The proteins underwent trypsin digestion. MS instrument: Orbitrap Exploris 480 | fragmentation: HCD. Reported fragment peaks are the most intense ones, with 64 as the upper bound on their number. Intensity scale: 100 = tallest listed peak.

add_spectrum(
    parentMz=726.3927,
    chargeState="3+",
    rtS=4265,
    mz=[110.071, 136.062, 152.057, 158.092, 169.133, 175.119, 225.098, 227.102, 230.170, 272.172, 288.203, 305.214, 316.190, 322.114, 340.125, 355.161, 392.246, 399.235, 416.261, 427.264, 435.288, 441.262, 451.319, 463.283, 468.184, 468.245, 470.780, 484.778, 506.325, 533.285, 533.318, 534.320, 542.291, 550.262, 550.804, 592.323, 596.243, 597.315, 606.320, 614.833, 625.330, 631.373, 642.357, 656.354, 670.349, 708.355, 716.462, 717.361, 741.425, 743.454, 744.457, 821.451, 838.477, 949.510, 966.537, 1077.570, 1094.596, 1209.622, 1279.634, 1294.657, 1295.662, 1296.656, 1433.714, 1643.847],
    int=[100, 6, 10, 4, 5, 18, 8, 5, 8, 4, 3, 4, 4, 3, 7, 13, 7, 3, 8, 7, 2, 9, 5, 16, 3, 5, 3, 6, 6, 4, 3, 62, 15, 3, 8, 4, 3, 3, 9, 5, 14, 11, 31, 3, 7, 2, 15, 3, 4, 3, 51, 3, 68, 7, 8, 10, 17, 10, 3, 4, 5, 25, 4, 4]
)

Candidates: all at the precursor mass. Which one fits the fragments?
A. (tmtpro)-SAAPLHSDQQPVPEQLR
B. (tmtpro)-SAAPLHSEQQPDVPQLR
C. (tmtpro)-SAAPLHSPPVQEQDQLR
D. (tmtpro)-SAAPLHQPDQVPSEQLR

Final answer: A, (tmtpro)-SAAPLHSDQQPVPEQLR. Matches among the b and y ions: 23 for A, 15 for B, 15 for C and 13 for D.

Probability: 99%
What each peak is:
imm(H) 110.071
y7 838.477
b3 534.320
b5 744.457
y5 642.357
y11 1296.656
y1 175.119
y9 1094.596
b2 463.283
b8^2+ 542.291
a5 716.462
y5-NH3 625.330
int. PEQ 355.161
b4 631.373
y9-NH3 1077.570
y10 1209.622
b9^2+ 606.320
b6^2+ 441.262
y3 416.261
y8 966.537
int. HS 225.098
b10^2+ 670.349
y8-NH3 949.510
int. HSD 340.125
b1 392.246
b7^2+ 484.778
a3 506.325
int. PE 227.102
int. PEQL 468.245
y12 1433.714
y6 741.425
cleaved tag 305.214
y14 1643.847
y1-NH3 158.092
b8-H2O^2+ 533.285
y7-NH3 821.451
y11-NH3 1279.634
int. PLHSD 550.262
int. HSDQ 468.184
int. HSD-H2O 322.114
y2 288.203
y12^2+ 717.361
b9-H2O^2+ 597.315
y3-NH3 399.235
y12-H2O^2+ 708.355
a2 435.288